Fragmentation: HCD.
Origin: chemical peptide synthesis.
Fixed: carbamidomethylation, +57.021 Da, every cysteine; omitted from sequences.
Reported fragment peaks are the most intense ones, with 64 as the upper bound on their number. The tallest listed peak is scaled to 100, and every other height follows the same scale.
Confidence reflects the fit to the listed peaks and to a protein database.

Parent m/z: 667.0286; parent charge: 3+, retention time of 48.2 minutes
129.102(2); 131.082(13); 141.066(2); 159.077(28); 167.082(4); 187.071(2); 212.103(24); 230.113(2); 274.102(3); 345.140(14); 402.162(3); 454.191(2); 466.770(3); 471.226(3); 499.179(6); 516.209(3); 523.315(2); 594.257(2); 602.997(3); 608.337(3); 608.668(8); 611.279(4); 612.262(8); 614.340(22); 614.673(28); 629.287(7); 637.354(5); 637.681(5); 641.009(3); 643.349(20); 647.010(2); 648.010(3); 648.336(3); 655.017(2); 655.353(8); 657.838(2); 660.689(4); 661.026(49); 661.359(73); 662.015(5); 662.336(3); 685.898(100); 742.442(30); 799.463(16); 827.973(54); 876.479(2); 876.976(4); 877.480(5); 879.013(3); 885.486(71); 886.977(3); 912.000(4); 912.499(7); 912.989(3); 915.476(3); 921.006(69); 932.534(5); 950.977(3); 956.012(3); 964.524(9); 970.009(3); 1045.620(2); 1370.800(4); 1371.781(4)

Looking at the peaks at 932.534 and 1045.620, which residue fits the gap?
The spacing comes out at 113.086. That corresponds to leucine or isoleucine (L/I), residue mass 113.084.

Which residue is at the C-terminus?
Lysine, i.e. K.

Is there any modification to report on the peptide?
No, none.

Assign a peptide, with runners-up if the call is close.
1. ASADGNLPEVISNIKETLK: 99%

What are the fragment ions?
y8 = 932.53 | y8++ = 466.77 | y9 = 1045.62 | y9++ = 523.32 | y12 = 1370.80 | y12++ = 685.90 | y13++ = 742.44 | y14++ = 799.46 | y15++ = 827.97 | y16++ = 885.49 | y17++ = 921.01 | y17+++ = 614.34 | y18++ = 964.52 | y18+++ = 643.35 | b2 = 159.08 | b3 = 230.11 | b4 = 345.14 | b5 = 402.16 | b6 = 516.21 | b7 = 629.29 | y1-H2O = 129.10 | y16-H2O++ = 876.48 | y16-NH3++ = 876.98 | y17-H2O++ = 912.00 | y17-NH3++ = 912.50 | y18-NH3++ = 956.01 | b2-H2O = 141.07 | b3-H2O = 212.10 | b6-NH3 = 499.18 | b7-H2O = 611.28 | b7-NH3 = 612.26 | a2 = 131.08 | parent-H2O+++ = 661.03 | parent-NH3+++ = 661.36 | int. AD = 187.07 | int. SAD = 274.10 | y17+++ M+1 = 614.67 | y16-NH3++ M+1 = 877.48